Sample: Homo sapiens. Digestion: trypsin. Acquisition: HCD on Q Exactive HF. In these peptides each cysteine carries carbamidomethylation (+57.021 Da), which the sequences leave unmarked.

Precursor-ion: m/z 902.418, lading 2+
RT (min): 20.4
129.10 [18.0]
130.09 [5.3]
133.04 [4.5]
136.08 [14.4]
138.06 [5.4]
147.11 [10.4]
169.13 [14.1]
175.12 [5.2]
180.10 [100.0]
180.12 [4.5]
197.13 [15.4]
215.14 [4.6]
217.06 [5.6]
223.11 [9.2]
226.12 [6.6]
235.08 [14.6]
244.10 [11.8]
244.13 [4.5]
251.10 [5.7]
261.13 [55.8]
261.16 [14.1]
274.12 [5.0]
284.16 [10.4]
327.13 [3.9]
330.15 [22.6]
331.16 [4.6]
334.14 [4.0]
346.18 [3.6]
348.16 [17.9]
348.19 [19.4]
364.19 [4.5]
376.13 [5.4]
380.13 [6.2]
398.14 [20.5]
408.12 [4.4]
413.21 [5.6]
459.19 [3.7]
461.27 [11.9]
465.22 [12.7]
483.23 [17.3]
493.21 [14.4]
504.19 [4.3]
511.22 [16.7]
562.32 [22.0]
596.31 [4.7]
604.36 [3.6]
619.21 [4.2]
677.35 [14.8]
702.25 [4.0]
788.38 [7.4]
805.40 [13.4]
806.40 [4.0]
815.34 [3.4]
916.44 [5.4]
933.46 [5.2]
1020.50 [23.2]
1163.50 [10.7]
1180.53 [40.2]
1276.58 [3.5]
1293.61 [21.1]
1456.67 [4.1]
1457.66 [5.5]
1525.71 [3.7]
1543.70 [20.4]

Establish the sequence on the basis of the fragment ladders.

The precursor is at m/z 902.418, its charge is 2+, and its neutral mass is 1802.821 Da.

y series | from C-terminus | start H2O + H+ (19.018):
y1 147.11: +128.09 = K
y2 261.16: +114.05 = N
y3 348.19: +87.03 = S
y4 461.27: +113.08 = L/I
y5 562.32: +101.05 = T
y6 677.35: +115.03 = D
y7 805.40: +128.05 = Q
y8 933.46: +128.06 = Q
y9 1020.50: +87.04 = S
y10 1180.53: +160.03 = C(+57.02)
y11 1293.61: +113.08 = L/I
Last y ion to whole peptide (MH+): 510.22 = an unresolved gap

b series (read from the N-terminus; start 1.007, a proton):
b2 261.13: +260.12 = a gap that may be L/I + M(+15.99), or P + Y (this step gives no order)
b3 348.16: +87.03 = S
b4 511.22: +163.06 = Y

Combined: [260.12 Da]SYLCSQQDTLSNK. These steps give only the mass of each gap. Any L could be I.

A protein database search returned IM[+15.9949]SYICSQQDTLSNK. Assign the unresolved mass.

IM[+15.9949] accounts for the 260.12 gap (calc. 260.119).
Total: 1802.818 Da calculated, 1802.821 Da from the precursor.

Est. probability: 99%
Assignments: 129.10 [y1-H2O]; 130.09 [y1-NH3]; 133.04 [imm. C(cam)]; 136.08 [imm. Y]; 147.11 [y1]; 197.13 [b2-CH4SO]; 215.14 [internal-TL]; 217.06 [internal-M[+15.9949]S-H2O]; 223.11 [internal-SY-CO]; 235.08 [internal-M[+15.9949]S]; 244.13 [y2-NH3]; 251.10 [internal-SY]; 261.13 [b2]; 261.16 [y2]; 274.12 [internal-IC]; 284.16 [b3-CH4SO]; 330.15 [b3-H2O]; 331.16 [y3-NH3]; 346.18 [internal-SYI-H2O]; 348.16 [b3]; 348.19 [y3]; 364.19 [internal-SYI]; 376.13 [internal-CSQ]; 380.13 [internal-M[+15.9949]SY-H2O]; 398.14 [internal-M[+15.9949]SY]; 459.19 [internal-SQQD]; 461.27 [y4]; 483.23 [a4]; 493.21 [b4-H2O]; 504.19 [internal-CSQQ]; 511.22 [b4]; 562.32 [y5]; 677.35 [y6]; 788.38 [y7-NH3]; 805.40 [y7]; 916.44 [y8-NH3]; 933.46 [y8]; 1020.50 [y9]; 1163.50 [y10-NH3]; 1180.53 [y10]; 1276.58 [y11-NH3]; 1293.61 [y11]; 1525.71 [y13-H2O]; 1543.70 [b13]